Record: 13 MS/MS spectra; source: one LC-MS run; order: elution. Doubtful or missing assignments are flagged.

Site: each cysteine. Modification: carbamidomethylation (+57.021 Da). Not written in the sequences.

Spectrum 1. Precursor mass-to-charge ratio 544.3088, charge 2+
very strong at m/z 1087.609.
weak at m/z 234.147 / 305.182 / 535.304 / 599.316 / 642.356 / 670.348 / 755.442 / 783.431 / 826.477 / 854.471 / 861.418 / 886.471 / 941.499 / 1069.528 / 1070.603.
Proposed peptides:
1. ALREEAIASK | almost certain
Chemical formula: C46H82N14O16; Error: -0.3 ppm
Peaks accounted for: 234.147 is y2 +SK | 305.182 is y3 +A | 599.316 is b5 | 670.348 is b6 +A | 783.431 is b7 +I | 854.471 is b8 +A | 941.499 is b9 +S | 886.471 is y8-NH3 | 642.356 is a6 | 755.442 is a7 | 826.477 is a8 | 535.304 is precursor-H2O(2+) | 1087.609 is precursor

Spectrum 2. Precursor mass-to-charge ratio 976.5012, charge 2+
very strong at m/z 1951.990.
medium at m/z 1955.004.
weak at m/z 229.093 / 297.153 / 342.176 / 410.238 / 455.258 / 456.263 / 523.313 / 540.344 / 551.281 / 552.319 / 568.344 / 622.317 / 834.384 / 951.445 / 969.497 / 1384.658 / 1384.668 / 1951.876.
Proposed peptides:
1. LLNNIPQAHTNNAPYSGK | highly likely
Chemical formula: C85H134N26O27; Error: -1.7 ppm
Peaks accounted for: 551.281 is y5 | 622.317 is y6 +A | 951.445 is y9 +TNN | 1384.658 is y13 | 455.258 is b4 | 568.344 is b5 +I | 540.344 is a5 | 1951.990 is precursor

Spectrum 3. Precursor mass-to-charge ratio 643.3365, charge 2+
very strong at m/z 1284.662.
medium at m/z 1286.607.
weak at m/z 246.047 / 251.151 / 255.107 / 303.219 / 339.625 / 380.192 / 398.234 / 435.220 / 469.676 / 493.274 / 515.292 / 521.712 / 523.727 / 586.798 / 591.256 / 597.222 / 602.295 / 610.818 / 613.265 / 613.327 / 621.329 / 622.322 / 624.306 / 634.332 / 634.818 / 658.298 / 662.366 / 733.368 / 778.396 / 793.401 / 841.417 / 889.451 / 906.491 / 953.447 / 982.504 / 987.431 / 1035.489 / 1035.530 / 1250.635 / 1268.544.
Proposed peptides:
1. LHELMFPDRK | almost certain
Chemical formula: C58H92N16O15S; Error: -5.0 ppm
Peaks accounted for: 303.219 is y2 +RK | 515.292 is y4 +PD | 662.366 is y5 +F | 793.401 is y6 +M | 906.491 is y7 +L | 1035.530 is y8 +E | 586.798 is y9(2+) +H | 251.151 is b2 +LH | 380.192 is b3 +E | 493.274 is b4 +L | 624.306 is b5 +M | 889.451 is y7-NH3 | 634.332 is precursor-H2O(2+) | 634.818 is precursor-NH3(2+)

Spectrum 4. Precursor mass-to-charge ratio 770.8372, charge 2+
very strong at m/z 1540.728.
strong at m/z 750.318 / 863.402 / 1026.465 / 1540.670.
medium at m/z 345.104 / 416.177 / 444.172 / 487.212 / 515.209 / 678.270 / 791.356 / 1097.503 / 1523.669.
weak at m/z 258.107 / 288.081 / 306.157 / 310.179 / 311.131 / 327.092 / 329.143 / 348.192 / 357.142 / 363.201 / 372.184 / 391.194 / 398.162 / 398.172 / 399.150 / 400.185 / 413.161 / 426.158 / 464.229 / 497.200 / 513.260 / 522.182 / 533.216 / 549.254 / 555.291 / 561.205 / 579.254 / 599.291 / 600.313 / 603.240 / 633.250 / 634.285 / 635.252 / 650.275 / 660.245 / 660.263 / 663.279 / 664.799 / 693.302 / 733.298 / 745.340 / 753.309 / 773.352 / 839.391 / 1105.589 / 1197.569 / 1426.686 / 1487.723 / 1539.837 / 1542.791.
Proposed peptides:
1. DGDGVAYLGNDGTMR | almost certain
Chemical formula: C62H97N19O25S; Error: -1.6 ppm
Peaks accounted for: 306.157 is y2 +MR | 464.229 is y4 +GT | 579.254 is y5 +D | 693.302 is y6 +N | 750.318 is y7 +G | 863.402 is y8 +L | 1026.465 is y9 +Y | 1097.503 is y10 +A | 549.254 is y10(2+) | 288.081 is b3 +DGD | 345.104 is b4 +G | 444.172 is b5 +V | 515.209 is b6 +A | 678.270 is b7 +Y | 791.356 is b8 +L | 733.298 is y7-NH3 | 327.092 is b4-H2O | 426.158 is b5-H2O | 497.200 is b6-H2O | 660.263 is b7-H2O | 773.352 is b8-H2O | 416.177 is a5 | 487.212 is a6 | 650.275 is a7 | 1540.670 is precursor | 329.143 is internal-GDGV | 348.192 is internal-AYL | 391.194 is internal-GVAY

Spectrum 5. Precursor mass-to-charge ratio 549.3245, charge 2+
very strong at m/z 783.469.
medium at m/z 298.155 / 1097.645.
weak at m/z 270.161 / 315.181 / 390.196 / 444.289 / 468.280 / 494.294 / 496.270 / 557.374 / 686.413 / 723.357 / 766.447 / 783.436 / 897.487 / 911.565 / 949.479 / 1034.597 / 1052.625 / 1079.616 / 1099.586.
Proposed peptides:
1. WKPELGVIR | almost certain
Chemical formula: C52H84N14O12; Error: -4.4 ppm
Peaks accounted for: 444.289 is y4 | 557.374 is y5 +L | 686.413 is y6 +E | 783.469 is y7 +P | 911.565 is y8 +K | 315.181 is b2 +WK | 766.447 is y7-NH3 | 298.155 is b2-NH3 | 1097.645 is precursor | 468.280 is internal-KPEL

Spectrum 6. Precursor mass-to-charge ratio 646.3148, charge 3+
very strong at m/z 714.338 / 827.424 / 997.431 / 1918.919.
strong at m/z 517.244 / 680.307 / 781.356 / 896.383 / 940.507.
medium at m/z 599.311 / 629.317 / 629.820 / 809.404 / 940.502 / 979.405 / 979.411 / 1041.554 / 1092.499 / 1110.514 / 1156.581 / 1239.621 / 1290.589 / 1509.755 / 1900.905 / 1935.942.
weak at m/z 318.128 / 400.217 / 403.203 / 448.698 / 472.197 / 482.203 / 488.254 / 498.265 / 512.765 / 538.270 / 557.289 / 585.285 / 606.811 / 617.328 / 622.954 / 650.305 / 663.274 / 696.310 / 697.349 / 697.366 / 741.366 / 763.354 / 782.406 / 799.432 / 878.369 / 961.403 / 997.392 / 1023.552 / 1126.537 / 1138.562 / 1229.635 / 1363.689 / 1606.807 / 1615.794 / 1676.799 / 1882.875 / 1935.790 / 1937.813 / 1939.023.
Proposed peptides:
1. NKDLQDLLTDTYNNNR | almost certain
Chemical formula: C80H129N25O31; Error: -3.1 ppm
Peaks accounted for: 403.203 is y3 +NNR | 517.244 is y4 +N | 680.307 is y5 +Y | 781.356 is y6 +T | 896.383 is y7 +D | 448.698 is y7(2+) | 997.431 is y8 +T | 1110.514 is y9 +L | 599.311 is b5 | 714.338 is b6 +D | 827.424 is b7 +L | 940.507 is b8 +L | 1041.554 is b9 +T | 1156.581 is b10 +D | 629.317 is b11(2+) +T | 878.369 is y7-H2O | 979.411 is y8-H2O | 1092.499 is y9-H2O | 1023.552 is b9-H2O | 512.765 is b9-NH3(2+) | 1138.562 is b10-H2O | 1239.621 is b11-H2O | 799.432 is a7 | 318.128 is internal-TDT | 629.820 is b11(2+) 13C

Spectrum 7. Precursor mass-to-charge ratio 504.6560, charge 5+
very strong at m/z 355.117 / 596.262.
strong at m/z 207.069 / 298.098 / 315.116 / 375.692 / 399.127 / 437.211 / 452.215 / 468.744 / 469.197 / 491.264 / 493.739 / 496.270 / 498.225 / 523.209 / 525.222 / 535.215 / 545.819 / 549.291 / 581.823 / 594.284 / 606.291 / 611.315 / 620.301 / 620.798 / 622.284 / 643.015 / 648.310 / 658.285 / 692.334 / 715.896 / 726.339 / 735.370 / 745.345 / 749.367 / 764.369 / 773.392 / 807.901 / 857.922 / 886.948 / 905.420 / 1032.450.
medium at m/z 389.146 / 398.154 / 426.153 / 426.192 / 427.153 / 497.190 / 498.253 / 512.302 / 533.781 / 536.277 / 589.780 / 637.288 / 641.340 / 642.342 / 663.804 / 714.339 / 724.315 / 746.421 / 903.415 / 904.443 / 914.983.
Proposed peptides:
1. AAGCHVPLVADIHFKPDAAMEAAK | about even
Peaks accounted for: 620.301 is y6 | 903.415 is y9 +PDA | 452.215 is y9(2+) | 807.901 is y15(2+) | 497.190 is b5 | 596.262 is b6 +V | 469.197 is a5

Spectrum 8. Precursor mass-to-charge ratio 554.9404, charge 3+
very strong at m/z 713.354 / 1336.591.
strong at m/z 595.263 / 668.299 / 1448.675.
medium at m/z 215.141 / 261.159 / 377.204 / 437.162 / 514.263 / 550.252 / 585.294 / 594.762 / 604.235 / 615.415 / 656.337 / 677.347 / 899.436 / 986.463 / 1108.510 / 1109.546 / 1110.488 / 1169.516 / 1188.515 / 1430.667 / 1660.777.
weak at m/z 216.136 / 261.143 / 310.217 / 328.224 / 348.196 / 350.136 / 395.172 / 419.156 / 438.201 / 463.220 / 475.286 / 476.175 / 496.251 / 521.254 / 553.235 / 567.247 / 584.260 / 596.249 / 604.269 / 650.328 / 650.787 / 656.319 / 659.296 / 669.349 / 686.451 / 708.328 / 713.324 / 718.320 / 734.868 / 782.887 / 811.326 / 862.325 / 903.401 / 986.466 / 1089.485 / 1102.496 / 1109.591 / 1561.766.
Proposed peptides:
1. TLIFSDSWGAAHTEK | almost certain
Chemical formula: C75H111N19O24; Error: -3.3 ppm
Peaks accounted for: 377.204 is y3 +TEK | 514.263 is y4 +H | 585.294 is y5 +A | 656.337 is y6 +A | 713.354 is y7 +G | 899.436 is y8 +W | 986.466 is y9 +S | 1188.515 is y11 +SD | 594.762 is y11(2+) | 668.299 is y12(2+) +F | 1448.675 is y13 +I | 1561.766 is y14 +L | 521.254 is y14(3+) | 215.141 is b2 +TL | 328.224 is b3 +I | 475.286 is b4 +F | 677.347 is b6 +SD | 496.251 is y4-H2O | 659.296 is y12-H2O(2+) | 1430.667 is y13-H2O | 310.217 is b3-H2O | 261.159 is internal-IF | 350.136 is internal-FSD | 437.162 is internal-FSDS | 463.220 is internal-IFSD | 476.175 is internal-SDSW | 595.263 is y11(2+) 13C

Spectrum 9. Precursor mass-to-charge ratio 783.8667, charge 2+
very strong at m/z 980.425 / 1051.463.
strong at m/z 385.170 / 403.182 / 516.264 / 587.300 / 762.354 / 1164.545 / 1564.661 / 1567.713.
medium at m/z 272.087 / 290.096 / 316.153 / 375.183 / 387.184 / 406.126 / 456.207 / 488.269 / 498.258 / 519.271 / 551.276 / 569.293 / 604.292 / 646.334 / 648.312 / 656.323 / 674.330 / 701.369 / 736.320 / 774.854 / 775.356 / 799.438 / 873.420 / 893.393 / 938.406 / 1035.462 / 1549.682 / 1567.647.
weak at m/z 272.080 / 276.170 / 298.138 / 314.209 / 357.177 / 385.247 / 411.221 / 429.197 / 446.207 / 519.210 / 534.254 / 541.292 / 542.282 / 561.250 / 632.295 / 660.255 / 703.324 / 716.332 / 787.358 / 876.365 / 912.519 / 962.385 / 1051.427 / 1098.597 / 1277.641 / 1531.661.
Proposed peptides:
1. DSSLLASMNECALR | almost certain
Chemical formula: C62H107N19O24S2; Error: +0.7 ppm
Peaks accounted for: 519.271 is y4 | 648.312 is y5 +E | 762.354 is y6 +N | 893.393 is y7 +M | 980.425 is y8 +S | 1051.463 is y9 +A | 1164.545 is y10 +L | 1277.641 is y11 +L | 290.096 is b3 +DSS | 403.182 is b4 +L | 516.264 is b5 +L | 587.300 is b6 +A | 674.330 is b7 +S | 876.365 is y7-NH3 | 272.087 is b3-H2O | 385.170 is b4-H2O | 498.258 is b5-H2O | 569.293 is b6-H2O | 656.323 is b7-H2O | 787.358 is b8-H2O | 375.183 is a4 | 488.269 is a5 | 646.334 is a7 | 774.854 is precursor-H2O(2+) | 775.356 is precursor-NH3(2+) | 314.209 is internal-SLL

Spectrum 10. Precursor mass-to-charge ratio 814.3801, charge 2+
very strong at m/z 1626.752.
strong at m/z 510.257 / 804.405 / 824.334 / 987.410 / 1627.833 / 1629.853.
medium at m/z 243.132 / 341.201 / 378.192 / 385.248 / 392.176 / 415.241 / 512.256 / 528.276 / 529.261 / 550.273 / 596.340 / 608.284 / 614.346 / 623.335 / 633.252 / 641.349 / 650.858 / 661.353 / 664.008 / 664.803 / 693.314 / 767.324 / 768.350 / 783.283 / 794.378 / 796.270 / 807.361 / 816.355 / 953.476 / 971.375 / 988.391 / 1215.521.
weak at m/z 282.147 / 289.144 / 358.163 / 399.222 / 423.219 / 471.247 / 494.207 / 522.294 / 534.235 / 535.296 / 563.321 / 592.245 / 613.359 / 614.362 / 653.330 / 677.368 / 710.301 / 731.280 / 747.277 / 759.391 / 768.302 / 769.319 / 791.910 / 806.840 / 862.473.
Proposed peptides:
1. ELGLDLYGGCFNNR | almost certain
Chemical formula: C70H106N20O23S; Error: -0.2 ppm
Peaks accounted for: 550.273 is y4 | 710.301 is y5 +C | 767.324 is y6 +G | 824.334 is y7 +G | 987.410 is y8 +Y | 494.207 is y8(2+) | 1215.521 is y10 +DL | 664.803 is y11(2+) +L | 693.314 is y12(2+) +G | 243.132 is b2 +EL | 641.349 is b6 | 804.405 is b7 +Y | 282.147 is b3-H2O | 510.257 is b5-H2O | 623.335 is b6-H2O | 399.222 is internal-LGLD

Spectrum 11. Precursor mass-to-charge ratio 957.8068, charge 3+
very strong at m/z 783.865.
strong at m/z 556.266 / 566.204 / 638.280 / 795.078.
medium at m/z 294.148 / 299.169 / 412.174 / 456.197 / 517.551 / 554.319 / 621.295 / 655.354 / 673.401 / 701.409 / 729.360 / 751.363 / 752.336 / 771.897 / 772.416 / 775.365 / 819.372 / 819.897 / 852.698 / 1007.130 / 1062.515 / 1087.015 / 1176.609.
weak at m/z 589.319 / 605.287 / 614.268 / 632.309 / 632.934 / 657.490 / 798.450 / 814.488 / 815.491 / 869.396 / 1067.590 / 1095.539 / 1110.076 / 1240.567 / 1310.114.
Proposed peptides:
1. LLNNVFLSTTMAPGTAEGTTTITQDM(+15.99)K | highly likely
Chemical formula: C122H203N31O44S2; Error: -1.9 ppm
Peaks accounted for: 294.148 is y2 +M(+15.99)K | 638.280 is y5 +TQD | 751.363 is y6 +I | 556.266 is y10(2+) | 1240.567 is y11 +E | 783.865 is y15(2+) | 814.488 is b7

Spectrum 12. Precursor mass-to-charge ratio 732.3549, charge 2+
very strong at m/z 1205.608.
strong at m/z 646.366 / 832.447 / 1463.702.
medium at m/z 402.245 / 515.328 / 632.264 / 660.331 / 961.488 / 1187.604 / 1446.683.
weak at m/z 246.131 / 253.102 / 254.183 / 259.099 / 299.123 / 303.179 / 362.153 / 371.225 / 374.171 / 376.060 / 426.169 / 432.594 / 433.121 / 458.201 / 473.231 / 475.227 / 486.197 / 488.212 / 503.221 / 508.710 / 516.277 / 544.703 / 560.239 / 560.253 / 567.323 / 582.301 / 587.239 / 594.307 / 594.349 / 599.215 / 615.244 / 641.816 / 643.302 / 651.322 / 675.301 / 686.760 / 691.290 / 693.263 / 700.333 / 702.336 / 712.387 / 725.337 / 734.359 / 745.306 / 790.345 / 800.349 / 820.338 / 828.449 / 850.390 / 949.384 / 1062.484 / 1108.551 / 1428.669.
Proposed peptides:
1. SGNPFEWMLVQR | almost certain
Chemical formula: C66H98N18O18S; Error: -5.1 ppm
Peaks accounted for: 303.179 is y2 +QR | 402.245 is y3 +V | 515.328 is y4 +L | 646.366 is y5 +M | 832.447 is y6 +W | 961.488 is y7 +E | 1108.551 is y8 +F | 1205.608 is y9 +P | 660.331 is y10(2+) +N | 259.099 is b3 +SGN | 503.221 is b5 +PF | 632.264 is b6 +E | 949.384 is b8 +WM | 1187.604 is y9-H2O | 594.307 is y9-H2O(2+) | 651.322 is y10-H2O(2+) | 486.197 is b5-NH3 | 615.244 is b6-NH3 | 475.227 is a5 | 1463.702 is precursor | 374.171 is internal-PFE | 488.212 is internal-NPFE | 560.253 is internal-EWML | 691.290 is internal-PFEWM

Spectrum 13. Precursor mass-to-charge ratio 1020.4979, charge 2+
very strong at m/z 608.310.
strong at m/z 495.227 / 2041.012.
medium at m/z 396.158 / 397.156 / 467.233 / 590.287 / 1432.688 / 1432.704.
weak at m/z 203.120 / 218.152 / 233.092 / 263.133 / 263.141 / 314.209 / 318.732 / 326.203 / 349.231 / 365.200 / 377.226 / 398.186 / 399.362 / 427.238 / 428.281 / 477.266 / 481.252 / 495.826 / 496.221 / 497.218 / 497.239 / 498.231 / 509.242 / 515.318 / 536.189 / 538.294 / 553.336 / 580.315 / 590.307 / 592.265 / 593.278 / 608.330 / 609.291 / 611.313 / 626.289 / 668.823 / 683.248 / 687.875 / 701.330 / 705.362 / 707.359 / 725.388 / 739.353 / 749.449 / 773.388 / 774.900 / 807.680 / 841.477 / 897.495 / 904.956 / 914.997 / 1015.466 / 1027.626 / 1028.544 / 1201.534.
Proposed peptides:
1. TMYVIPFCMGPLDSPLAK | almost certain
Chemical formula: C93H146N20O25S3; Error: -5.8 ppm
Peaks accounted for: 218.152 is y2 +AK | 428.281 is y4 +PL | 515.318 is y5 +S | 897.495 is y9 | 1028.544 is y10 +M | 1432.704 is y13 +PFC | 773.388 is y14(2+) +I | 233.092 is b2 +TM | 396.158 is b3 +Y | 495.227 is b4 +V | 608.310 is b5 +I | 705.362 is b6 +P | 314.209 is y3-NH3 | 590.307 is b5-H2O | 467.233 is a4 | 580.315 is a5

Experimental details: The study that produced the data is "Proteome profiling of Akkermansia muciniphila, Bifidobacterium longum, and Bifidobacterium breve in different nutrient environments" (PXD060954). Organism: Akkermansia muciniphila ATCC BAA-835. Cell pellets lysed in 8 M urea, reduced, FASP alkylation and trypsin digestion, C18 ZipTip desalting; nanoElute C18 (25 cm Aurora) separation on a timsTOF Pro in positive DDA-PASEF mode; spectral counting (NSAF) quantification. Sample details: strain: ATCC BAA-835; treatment: monoculture; medium: BHI base medium; material: cell pellet; time: 24 h. The peptides come from proteins digested with trypsin. Instrument | timsTOF Pro.